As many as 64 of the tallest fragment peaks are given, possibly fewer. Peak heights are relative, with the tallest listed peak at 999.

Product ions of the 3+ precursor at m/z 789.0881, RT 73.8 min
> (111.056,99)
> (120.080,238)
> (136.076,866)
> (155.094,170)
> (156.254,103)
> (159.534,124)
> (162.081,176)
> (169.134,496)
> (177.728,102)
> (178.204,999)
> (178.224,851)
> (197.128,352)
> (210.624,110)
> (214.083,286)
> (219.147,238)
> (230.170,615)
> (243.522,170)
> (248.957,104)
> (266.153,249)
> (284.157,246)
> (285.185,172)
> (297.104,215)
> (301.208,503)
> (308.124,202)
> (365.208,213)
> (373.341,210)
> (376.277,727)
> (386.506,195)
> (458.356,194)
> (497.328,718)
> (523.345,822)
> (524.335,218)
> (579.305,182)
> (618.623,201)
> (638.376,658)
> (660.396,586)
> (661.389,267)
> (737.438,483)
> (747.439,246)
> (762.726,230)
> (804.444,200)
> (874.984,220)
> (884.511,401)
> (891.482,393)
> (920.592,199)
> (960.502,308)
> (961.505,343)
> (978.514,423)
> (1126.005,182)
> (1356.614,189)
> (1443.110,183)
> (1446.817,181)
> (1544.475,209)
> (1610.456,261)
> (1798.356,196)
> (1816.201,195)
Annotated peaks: 376.277: y_1; 523.345: y_2; 638.376: y_3; 737.438: y_4; 884.511: y_5; 301.208: b_1; 497.328: b_3; 660.396: b_4; 804.444: b_6; 891.482: b_7; 978.514: b_8; 960.502: b_8-H2O; 169.134: internal PV-CO; 197.128: internal PV; 308.124: internal YSG; 120.080: immonium F; 136.076: immonium Y; 230.170: intact tag; 961.505: b_8-H2O M+1
Hits: {"[TMT6plex]-APVYSGSSPVSGYFVDFK[TMT6plex]": "99%"}
PTMs: a TMT 6/10/11-plex tag on the N-terminus and a TMT 6/10/11-plex tag on K18 | Chemical formula: C106[13C]8H167N21[15N]2O31 | Mass error: +0.7 ppm | Intensity explained: 52% | Bonds covered: 11 of 17 | Protein match: Myomesin 2 (Myom2, Q14BI5) | Residues: 835-852 | Organism: Mus musculus | Measured neutral mass: 2364.242 Da | Order not shown by the fragments: P2-V3, S5-G6, P9-Y13

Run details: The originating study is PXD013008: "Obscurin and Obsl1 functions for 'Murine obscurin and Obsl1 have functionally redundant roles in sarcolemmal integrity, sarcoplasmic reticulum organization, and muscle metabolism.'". The sample is from Mus musculus. Sample conditions: run type: fraction series; material: tibialis anterior muscle. Digestion was done with trypsin. Tandem mass spectra were obtained on LTQ Orbitrap Elite by means of HCD fragmentation.